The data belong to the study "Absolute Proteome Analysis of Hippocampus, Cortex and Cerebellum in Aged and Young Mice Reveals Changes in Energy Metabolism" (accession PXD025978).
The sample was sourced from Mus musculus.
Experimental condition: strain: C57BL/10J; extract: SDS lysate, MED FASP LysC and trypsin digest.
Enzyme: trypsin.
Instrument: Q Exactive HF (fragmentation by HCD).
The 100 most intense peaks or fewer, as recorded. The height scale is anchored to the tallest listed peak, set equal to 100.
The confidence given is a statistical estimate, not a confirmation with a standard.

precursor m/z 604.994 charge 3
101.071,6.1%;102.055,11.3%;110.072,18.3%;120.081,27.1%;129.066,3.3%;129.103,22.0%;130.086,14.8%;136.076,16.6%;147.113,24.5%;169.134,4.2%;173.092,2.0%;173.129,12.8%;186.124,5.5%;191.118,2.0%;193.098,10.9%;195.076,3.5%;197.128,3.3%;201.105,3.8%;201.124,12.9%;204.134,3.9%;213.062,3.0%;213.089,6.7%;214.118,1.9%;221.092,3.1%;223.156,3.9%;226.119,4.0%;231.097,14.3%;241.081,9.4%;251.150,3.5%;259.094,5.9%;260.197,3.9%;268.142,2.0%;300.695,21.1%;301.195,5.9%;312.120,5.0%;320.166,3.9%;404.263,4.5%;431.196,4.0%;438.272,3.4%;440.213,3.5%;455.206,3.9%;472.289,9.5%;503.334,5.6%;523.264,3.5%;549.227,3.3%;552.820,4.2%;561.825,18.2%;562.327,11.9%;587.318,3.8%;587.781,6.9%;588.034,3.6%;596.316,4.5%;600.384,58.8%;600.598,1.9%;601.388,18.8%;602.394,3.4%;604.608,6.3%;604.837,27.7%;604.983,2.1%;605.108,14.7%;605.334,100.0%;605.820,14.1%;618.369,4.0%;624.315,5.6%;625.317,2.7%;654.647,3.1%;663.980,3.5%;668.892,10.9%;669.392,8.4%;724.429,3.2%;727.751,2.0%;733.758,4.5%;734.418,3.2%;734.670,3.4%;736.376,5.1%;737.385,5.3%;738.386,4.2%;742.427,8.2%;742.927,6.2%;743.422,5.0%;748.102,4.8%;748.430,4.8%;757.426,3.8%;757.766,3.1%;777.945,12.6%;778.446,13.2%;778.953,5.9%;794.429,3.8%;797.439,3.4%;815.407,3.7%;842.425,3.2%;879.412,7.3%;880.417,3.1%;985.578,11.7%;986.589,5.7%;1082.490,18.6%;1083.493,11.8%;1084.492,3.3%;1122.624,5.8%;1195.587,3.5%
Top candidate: EEAFTIHGTNLPVTRK
How sure: 99%
Modifications: none
Elemental formula: C80H129N23O25
Intensity explained: 55%
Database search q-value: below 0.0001
Protein match: Laminin subunit alpha-2 (Lama2, Q60675)
Position in protein: 653-668
Taxon: Mus musculus
Measured neutral mass: 1811.960 Da
Fragment assignments: 102.055: a1; 110.072: immonium H; 120.081: immonium F; 129.103: y1-H2O; 130.086: y1-NH3; 147.113: y1; 169.134: internal-PV-CO; 173.129: internal-VT-CO; 197.128: internal-PV; 201.124: internal-VT; 223.156: internal-IH-CO; 231.097: a2; 241.081: b2-H2O; 251.150: internal-IH; 259.094: b2; 300.695: y5 2+; 301.195: y5 2+ 13C; 312.120: b3-H2O; 404.263: y3; 503.334: y4; 552.820: y10-H2O 2+; 561.825: y10 2+; 562.327: y10 2+ 13C; 600.384: y5; 601.388: y5 13C; 602.394: y5 13C2; 618.369: y11 2+; 668.892: y12 2+; 669.392: y12 2+ 13C; 742.427: y13 2+; 742.927: y13 2+ 13C; 743.422: y13 2+ 13C2; 777.945: y14 2+; 778.446: y14 2+ 13C; 778.953: y14 2+ 13C2; 985.578: y9; 986.589: y9 13C; 1082.490: b10-H2O; 1083.493: b10-H2O 13C; 1084.492: b10-H2O 13C2; 1195.587: b11-H2O